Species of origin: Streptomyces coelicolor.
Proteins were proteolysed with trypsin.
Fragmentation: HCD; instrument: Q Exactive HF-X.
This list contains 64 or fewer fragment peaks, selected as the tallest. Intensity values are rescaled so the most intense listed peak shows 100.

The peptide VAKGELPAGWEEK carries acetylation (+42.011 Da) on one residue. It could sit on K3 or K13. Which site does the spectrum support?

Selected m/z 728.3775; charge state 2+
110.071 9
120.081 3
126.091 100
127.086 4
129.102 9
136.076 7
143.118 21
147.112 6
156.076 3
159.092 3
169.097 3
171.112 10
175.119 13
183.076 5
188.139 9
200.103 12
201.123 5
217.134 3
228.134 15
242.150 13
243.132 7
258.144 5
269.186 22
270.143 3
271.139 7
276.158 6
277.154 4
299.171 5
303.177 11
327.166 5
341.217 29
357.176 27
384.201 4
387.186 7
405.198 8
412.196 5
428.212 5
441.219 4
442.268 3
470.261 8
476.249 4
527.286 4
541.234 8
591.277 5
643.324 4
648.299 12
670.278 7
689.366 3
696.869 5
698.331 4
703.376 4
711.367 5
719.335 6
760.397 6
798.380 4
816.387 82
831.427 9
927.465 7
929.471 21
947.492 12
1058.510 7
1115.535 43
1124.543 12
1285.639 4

The residue carrying it is K3: VAK(ac)GELPAGWEEK. The ion evidence from b3 at 341.217, y7 at 816.387 and y10 at 1115.535 matches a modified K3 and not a modification on K13.

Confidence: 0.99
Fragment ions:
y1: 147.11
y2: 276.16
y3: 405.20
y4: 591.28
y5: 648.30
y6: 719.34
y7: 816.39
y8: 929.47
y9: 1058.51
y10: 1115.54
y11: 1285.64
y11++: 643.32
b2: 171.11
b3: 341.22
b5: 527.29
y1-H2O: 129.10
y2-H2O: 258.14
y3-H2O: 387.19
y7-H2O: 798.38
a2: 143.12
int(PA): 169.10
int(K(ac)G): 228.13
int(AK(ac)): 242.15
int(EL): 243.13
int(AK(ac)G): 299.17
int(K(ac)GE): 357.18
int(PAGW): 412.20
int(AK(ac)GE): 428.21
int(K(ac)GEL): 470.26
int(PAGWEE): 670.28
K(ac)-NH3 immonium: 126.09
W immonium: 159.09